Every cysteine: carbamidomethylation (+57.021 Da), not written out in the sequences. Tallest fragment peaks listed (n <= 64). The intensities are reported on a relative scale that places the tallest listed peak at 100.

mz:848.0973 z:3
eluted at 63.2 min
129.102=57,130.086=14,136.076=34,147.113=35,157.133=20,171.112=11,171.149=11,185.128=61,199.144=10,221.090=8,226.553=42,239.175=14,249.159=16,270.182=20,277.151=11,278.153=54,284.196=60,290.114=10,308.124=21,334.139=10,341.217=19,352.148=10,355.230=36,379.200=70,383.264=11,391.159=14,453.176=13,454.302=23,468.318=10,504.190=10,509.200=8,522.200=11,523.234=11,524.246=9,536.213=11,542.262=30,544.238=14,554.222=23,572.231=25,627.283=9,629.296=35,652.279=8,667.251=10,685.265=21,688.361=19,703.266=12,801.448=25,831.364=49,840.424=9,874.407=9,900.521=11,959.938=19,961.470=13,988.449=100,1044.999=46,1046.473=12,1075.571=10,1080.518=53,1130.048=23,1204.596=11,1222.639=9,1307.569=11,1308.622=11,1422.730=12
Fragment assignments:
147.113 y_1
278.153 y_2
523.234 y_4
652.279 y_5
1307.569 y_12
874.407 y_16++
959.938 y_18++
988.449 y_19++
1044.999 y_20++
1080.518 y_21++
1130.048 y_22++
185.128 b_2
284.196 b_3
383.264 b_4
454.302 b_5
129.102 y_1-H2O
130.086 y_1-NH3
157.133 a_2
270.182 internal AVV
341.217 internal AVVA
Plausible peptides:
1. LAVVAIGGNAVNRPGEEATAENMMK: 0.99
PTMs: none; Formula: C106H180N32O36S2; Error: +0.8 ppm; Matched intensity: 46%; Bond coverage: 12 of 24; Source protein: Carbamate kinase (Ferpe_2062, H9UF15); Species: Fervidobacterium pennivorans; Measured neutral mass: 2541.270 Da; Residues whose order the peaks leave open: L1-A2, G8-N9, A10-R13, P14-A20, N22-M23

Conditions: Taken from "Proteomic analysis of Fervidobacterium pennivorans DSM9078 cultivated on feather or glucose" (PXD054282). Sample origin: Fervidobacterium pennivorans DSM 9078. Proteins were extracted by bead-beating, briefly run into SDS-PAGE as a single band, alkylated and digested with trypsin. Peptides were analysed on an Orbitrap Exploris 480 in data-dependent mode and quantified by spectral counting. Recorded for this sample: strain: DSM 9078; genome: CP003260. Proteins were cut into peptides with trypsin. Acquisition instrument: Orbitrap Exploris 480.